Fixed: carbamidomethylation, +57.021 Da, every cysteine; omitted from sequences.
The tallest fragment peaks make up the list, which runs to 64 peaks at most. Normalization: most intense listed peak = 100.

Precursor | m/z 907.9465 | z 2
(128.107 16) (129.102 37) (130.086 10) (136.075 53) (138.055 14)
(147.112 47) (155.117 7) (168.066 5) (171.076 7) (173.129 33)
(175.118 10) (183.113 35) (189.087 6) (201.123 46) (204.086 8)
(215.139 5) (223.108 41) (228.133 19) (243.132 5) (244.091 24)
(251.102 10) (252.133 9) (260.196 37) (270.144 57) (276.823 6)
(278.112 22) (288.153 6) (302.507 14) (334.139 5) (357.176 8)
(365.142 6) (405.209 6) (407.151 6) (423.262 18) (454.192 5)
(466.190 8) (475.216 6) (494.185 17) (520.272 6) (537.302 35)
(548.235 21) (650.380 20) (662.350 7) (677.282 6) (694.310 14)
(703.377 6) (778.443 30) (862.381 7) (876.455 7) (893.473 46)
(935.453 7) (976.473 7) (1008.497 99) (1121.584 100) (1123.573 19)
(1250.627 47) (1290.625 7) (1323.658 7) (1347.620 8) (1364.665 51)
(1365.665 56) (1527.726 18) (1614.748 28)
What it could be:
1) VTSYNELDDQLNYLK - secure
Modified residues: none
Elemental formula: C80H123N19O29
Error: +2.8 ppm
Matched intensity: 86%
Bonds covered: 13 of 14
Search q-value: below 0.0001
Protein: Dolichyl-diphosphooligosaccharide--protein glycosyltransferase subunit 1 (100116460, A0A7M7J4Z7)
Residues: 485-499
Species: Nasonia vitripennis
Order taken from the database: V1-T2
Peak identities: 129.102 = y1-H2O, 130.086 = y1-NH3, 136.075 = immonium Y, 147.112 = y1, 171.076 = int TS-H2O, 173.129 = a2, 183.113 = b2-H2O, 189.087 = int TS, 201.123 = b2, 215.139 = int EL-CO, 223.108 = int SY-CO, 228.133 = int LN, 243.132 = int EL, 244.091 = int NE, 251.102 = int SY, 260.196 = y2, 270.144 = b3-H2O, 278.112 = int YN, 288.153 = b3, 357.176 = int NEL, 365.142 = int SYN, 423.262 = y3, 466.190 = int TSYN, 494.185 = int SYNE, 520.272 = y4-NH3, 537.302 = y4, 548.235 = b5-NH3, 650.380 = y5, 677.282 = b6-NH3, 694.310 = b6, 778.443 = y6, 876.455 = y7-NH3, 893.473 = y7, 1008.497 = y8, 1121.584 = y9, 1250.627 = y10, 1347.620 = y11-NH3, 1364.665 = y11, 1365.665 = y11+i, 1527.726 = y12, 1614.748 = y13

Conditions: Species: Nasonia vitripennis. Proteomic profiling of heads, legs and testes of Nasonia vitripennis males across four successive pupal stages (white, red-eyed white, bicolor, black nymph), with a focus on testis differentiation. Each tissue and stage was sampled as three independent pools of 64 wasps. Cleaved with trypsin. For these measurements the instrument was Q Exactive HF.